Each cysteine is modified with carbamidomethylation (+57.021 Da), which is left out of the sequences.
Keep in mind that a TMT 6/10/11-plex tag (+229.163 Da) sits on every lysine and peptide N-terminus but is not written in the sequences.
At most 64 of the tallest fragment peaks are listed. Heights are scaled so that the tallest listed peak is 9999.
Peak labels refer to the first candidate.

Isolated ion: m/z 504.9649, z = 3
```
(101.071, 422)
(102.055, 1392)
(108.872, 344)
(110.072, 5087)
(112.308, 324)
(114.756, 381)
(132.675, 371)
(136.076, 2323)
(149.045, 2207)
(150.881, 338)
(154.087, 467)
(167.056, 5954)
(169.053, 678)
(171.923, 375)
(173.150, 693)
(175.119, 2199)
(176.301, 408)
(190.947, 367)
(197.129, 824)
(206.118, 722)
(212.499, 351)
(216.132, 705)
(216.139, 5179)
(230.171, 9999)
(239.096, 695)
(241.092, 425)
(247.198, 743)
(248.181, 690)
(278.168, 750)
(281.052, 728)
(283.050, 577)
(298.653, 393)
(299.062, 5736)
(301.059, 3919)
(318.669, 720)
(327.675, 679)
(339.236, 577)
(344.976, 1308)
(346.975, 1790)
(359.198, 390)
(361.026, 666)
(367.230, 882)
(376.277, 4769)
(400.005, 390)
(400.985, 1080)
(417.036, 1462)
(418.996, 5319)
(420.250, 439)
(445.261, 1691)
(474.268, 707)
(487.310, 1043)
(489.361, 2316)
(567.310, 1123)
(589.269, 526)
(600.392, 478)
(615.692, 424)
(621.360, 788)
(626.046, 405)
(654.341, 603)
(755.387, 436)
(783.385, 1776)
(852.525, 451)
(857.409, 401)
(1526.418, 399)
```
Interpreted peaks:
230.171 tag ion
110.072 imm. H
376.277 y1
489.361 y2
783.385 b5
102.055 imm. E
567.310 b3
367.230 b1
318.669 b4-H2O(2+)
327.675 b4(2+)
654.341 b4
339.236 a1
600.392 y3-NH3
755.387 a5
101.071 imm. Q
Ranked matches:
  HEASEIQIK, 99%
Mods: only the fixed ones
Cleavages seen: 6 of 8
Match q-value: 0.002
From protein: Thyroid receptor-interacting protein 11 (TRIP11, Q15643)
Precursor neutral mass: 1511.873 Da
Order taken from the database: E2-A3, I6-Q7

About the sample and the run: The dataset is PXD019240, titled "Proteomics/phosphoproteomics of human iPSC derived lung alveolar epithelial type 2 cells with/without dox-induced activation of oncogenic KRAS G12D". Source organism: Homo sapiens. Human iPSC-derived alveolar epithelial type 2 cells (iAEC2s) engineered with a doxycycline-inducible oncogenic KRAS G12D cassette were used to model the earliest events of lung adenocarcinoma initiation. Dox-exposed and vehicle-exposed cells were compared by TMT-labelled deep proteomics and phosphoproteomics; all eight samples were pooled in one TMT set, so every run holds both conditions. Conditions of this sample: strain: iPSC line with NKX2-1 GFP and SFTPC tdTomato reporters; material: iPSC-derived alveolar epithelial type 2 cells; genotype: doxycycline-inducible KRAS G12D in AAVS1; extract: whole proteome; tmt mix: doxycycline vs vehicle. The protein sample was treated with trypsin for digestion. Source instrument: Q Exactive HF-X. Note that fragments of known charge are reported as if singly charged.